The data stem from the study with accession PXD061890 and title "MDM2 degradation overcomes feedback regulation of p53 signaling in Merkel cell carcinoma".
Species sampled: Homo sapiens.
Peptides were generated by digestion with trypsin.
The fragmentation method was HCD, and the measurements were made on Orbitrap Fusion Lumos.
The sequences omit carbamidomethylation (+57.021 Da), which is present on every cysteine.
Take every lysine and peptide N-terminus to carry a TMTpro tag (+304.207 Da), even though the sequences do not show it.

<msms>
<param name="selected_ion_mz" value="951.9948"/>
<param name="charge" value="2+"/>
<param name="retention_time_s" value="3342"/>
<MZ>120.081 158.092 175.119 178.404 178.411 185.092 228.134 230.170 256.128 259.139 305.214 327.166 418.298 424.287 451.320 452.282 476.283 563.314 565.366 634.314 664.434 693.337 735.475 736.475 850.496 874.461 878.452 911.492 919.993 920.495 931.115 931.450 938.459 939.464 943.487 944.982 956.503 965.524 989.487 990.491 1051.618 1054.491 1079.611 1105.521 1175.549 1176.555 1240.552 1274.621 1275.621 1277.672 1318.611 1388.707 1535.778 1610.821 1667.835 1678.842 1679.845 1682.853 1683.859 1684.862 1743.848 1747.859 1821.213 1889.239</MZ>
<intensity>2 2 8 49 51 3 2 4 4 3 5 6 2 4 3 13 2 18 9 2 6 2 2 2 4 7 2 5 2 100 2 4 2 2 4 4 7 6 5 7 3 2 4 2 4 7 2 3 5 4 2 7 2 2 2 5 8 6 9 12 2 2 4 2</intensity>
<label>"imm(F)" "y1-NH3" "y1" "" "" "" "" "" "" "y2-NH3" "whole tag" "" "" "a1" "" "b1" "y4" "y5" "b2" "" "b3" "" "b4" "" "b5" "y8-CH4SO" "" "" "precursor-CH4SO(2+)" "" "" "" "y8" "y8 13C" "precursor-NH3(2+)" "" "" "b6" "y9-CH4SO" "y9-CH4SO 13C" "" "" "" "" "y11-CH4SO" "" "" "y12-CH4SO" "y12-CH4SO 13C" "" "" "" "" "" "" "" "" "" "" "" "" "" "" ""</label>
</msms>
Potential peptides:
#1 FLVADDIM[Oxidation]DSSLTR - 99%
Modifications: oxidation on M8; Precursor error: +1.1 ppm; Bond coverage: 9 of 13; Neutral mass: 1901.975 Da; Specificity: one end was not made by the enzyme; Order not fixed by the main ion series: I7-D9, S11-T13